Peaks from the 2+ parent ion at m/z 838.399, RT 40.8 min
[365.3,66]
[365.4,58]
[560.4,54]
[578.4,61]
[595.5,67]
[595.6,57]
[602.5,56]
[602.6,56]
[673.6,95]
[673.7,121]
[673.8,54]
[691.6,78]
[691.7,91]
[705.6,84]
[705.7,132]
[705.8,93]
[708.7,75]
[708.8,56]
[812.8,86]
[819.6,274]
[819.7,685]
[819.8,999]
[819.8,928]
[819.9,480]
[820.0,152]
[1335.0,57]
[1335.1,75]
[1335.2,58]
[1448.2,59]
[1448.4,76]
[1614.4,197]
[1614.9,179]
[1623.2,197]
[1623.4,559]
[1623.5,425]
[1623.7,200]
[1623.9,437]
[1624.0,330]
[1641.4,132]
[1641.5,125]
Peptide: NNLNNNSTVDSEINK
Conf.: 55%
Measured neutral mass: 1674.783 Da
Peak labels:
[365.3,66] unknown
[365.4,58] unknown
[560.4,54] unknown
[578.4,61] unknown
[595.5,67] unknown
[595.6,57] unknown
[602.5,56] unknown
[602.6,56] unknown
[673.6,95] unknown
[673.7,121] unknown
[673.8,54] unknown
[691.6,78] unknown
[691.7,91] unknown
[705.6,84] unknown
[705.7,132] y6
[705.8,93] unknown
[708.7,75] unknown
[708.8,56] unknown
[812.8,86] unknown
[819.6,274] unknown
[819.7,685] unknown
[819.8,999] unknown
[819.8,928] unknown
[819.9,480] unknown
[820.0,152] unknown
[1335.0,57] unknown
[1335.1,75] y12
[1335.2,58] unknown
[1448.2,59] y13
[1448.4,76] unknown
[1614.4,197] unknown
[1614.9,179] unknown
[1623.2,197] unknown
[1623.4,559] unknown
[1623.5,425] unknown
[1623.7,200] unknown
[1623.9,437] unknown
[1624.0,330] unknown
[1641.4,132] unknown
[1641.5,125] unknown

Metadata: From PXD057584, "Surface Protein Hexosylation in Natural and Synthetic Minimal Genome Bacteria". Species in the dataset: Mycoplasmoides genitalium G37 and Mycoplasma mycoides subsp. capri str. GM12. Stationary-phase cells grown in SP4 with maltose, PBS-washed, osmotically lysed, membranes pelleted at 36,000 x g; Rapigest, reduction/alkylation, trypsin/Lys-C digest, C18 cleanup; nanoLC C18 on Orbitrap Velos Pro, top-18 CID DDA. enzyme=trypsin. Instrument for these spectra: LTQ Orbitrap Velos Pro. Low-resolution MS/MS; allow 0.5 m/z on fragment masses.